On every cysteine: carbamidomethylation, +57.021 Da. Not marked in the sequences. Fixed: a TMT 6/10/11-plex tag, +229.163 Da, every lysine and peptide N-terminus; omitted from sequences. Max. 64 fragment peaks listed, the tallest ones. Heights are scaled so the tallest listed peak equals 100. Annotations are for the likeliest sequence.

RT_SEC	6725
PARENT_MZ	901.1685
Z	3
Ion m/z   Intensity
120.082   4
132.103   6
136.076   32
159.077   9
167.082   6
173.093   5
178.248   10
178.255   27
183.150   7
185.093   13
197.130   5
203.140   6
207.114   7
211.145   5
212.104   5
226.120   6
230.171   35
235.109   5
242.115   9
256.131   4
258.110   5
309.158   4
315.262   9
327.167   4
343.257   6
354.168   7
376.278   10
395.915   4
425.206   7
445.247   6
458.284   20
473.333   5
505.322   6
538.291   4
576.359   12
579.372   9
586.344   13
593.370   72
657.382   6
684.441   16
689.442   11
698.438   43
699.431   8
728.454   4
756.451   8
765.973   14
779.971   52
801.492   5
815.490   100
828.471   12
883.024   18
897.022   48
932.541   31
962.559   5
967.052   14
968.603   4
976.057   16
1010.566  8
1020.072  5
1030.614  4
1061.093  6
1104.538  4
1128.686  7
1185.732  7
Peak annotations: 815.490 is b10++; 593.370 is b6++; 779.971 is b9++; 897.022 is b11++; 698.438 is b8++; 230.171 is cleaved tag; 136.076 is imm Y; 932.541 is b12++; 458.284 is b2; 976.057 is b13++; 967.052 is b13-H2O++; 586.344 is b3; 828.471 is b5; 315.262 is a1; 159.077 is AS internal; 1010.566 is b14-H2O++; 699.431 is b4; 1185.732 is b6; 207.114 is YA-CO internal; 183.150 is PI-CO internal; 1061.093 is b15-H2O++; 445.247 is PIYA internal; 343.257 is b1; 132.103 is y1; 203.140 is y2; 235.109 is YA internal; 211.145 is PI internal; 173.093 is TA internal; 728.454 is QLEK internal
First choice: IDQLEKPIYAYASSTTTASAL, 99%
Modifications: only the fixed ones
Elemental formula: C116[13C]8H199N25[15N]2O39
Theoretical neutral mass: 2700.4628 Da
Cleavages seen: 14 of 20
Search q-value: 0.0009
Organism: Desulfitobacterium hafniense
Precursor neutral mass: 2700.484 Da

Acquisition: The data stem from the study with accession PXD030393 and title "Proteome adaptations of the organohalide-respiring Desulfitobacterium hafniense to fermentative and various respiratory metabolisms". Sample from Desulfitobacterium hafniense DCB-2. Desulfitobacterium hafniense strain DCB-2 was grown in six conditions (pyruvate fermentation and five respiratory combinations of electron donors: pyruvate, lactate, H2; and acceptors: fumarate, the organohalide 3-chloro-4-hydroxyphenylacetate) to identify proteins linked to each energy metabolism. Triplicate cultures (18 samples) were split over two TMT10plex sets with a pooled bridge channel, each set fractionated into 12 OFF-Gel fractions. Sample conditions: strain: DCB-2; material: cells; extract: OFF-Gel peptide fraction; fraction: 01. Proteolytic enzyme: trypsin. Fragmentation was carried out by HCD, with Orbitrap Fusion Lumos as the instrument.